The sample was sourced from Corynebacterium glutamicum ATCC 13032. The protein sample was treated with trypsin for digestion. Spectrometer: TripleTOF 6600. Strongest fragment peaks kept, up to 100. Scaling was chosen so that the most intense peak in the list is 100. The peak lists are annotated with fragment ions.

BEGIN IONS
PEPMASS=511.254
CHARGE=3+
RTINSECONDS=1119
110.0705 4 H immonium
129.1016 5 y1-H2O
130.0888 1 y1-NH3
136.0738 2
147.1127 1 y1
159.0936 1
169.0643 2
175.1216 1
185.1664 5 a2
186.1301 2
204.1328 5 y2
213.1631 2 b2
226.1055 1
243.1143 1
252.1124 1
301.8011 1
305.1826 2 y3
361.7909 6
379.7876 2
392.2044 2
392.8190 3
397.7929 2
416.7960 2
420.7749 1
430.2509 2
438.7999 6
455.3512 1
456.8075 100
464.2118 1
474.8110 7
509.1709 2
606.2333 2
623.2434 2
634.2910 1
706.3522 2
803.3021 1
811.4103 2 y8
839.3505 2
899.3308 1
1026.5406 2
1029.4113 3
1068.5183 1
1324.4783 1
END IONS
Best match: IVEGGQHNFSASTGK
Conf.: 0.90
Mods: none
Chemical formula: C65H102N20O23
Calculated mass: 1530.7427 Da
Intensity explained: 13%
Bonds covered: 5 of 14
Protein match: Trehalose import ATP-binding protein SugC (Cgl2463, Q8NMV1)
Protein positions: 359-373
Species: Corynebacterium glutamicum